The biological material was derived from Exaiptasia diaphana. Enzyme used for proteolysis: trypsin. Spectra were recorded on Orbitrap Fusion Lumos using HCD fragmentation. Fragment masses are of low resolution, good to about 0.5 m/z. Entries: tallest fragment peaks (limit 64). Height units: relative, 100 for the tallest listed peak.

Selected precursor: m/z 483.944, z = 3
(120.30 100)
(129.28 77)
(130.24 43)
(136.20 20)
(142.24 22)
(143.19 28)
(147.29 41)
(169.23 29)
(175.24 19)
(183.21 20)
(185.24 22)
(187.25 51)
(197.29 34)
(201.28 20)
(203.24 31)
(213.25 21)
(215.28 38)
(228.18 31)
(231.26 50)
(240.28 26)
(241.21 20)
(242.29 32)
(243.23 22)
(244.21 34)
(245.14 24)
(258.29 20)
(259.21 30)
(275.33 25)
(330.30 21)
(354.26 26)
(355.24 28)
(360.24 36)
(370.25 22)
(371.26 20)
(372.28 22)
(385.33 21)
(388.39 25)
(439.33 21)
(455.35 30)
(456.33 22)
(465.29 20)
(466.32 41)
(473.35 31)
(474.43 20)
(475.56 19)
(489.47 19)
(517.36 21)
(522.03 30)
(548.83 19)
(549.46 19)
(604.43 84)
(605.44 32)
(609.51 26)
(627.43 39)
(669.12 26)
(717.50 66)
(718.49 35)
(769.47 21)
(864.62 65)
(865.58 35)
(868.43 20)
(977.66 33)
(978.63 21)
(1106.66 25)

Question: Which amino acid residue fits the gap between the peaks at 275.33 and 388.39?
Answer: With a residue mass of 113.08, leucine or isoleucine (L/I) matches the gap of 113.06.

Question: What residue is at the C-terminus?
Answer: The residue is lysine (K).

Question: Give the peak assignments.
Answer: 147.29 [y1], 275.33 [y2], 388.39 [y3], 517.36 [y4], 604.43 [y5], 717.50 [y6], 864.62 [y7], 977.66 [y8], 489.47 [y8 2+], 1106.66 [y9], 669.12 [y11 2+], 215.28 [b2], 473.35 [b4], 129.28 [y1-H2O], 258.29 [y2-NH3], 609.51 [y10-H2O 2+], 455.35 [b4-H2O], 187.25 [a2], 120.30 [Imm-F], 605.44 [y5 M+1], 718.49 [y6 M+1], 865.58 [y7 M+1], 978.63 [y8 M+1]

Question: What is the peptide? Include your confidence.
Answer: LTEELFLSELKK [99%]

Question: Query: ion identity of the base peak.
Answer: The ion Imm-F gives the peak at m/z 120.30; it corresponds to the immonium ion of phenylalanine.

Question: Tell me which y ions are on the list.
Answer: y1, y2, y3, y4, y5, y6, y7, y8, y9 and y11.